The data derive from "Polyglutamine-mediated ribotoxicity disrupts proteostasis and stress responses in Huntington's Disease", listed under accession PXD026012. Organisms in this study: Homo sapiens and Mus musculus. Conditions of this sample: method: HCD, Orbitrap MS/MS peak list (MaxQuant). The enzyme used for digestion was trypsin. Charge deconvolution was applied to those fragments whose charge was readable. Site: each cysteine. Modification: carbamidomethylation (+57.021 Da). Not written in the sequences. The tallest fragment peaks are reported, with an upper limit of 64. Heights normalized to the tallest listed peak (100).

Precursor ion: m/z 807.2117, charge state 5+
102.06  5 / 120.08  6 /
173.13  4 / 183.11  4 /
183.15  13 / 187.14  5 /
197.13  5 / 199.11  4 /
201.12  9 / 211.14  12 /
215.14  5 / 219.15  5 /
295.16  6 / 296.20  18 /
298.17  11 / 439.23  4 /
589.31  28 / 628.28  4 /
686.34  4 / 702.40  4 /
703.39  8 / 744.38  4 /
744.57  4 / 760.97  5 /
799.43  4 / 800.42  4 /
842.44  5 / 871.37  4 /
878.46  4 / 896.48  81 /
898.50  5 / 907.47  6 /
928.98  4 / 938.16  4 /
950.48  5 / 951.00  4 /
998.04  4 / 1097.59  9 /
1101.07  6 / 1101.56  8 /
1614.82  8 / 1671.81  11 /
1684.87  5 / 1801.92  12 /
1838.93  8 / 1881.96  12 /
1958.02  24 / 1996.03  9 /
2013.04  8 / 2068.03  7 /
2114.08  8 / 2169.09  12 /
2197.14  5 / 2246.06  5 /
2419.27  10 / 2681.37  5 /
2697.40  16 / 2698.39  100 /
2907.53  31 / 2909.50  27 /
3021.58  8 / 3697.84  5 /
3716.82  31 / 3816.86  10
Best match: unassigned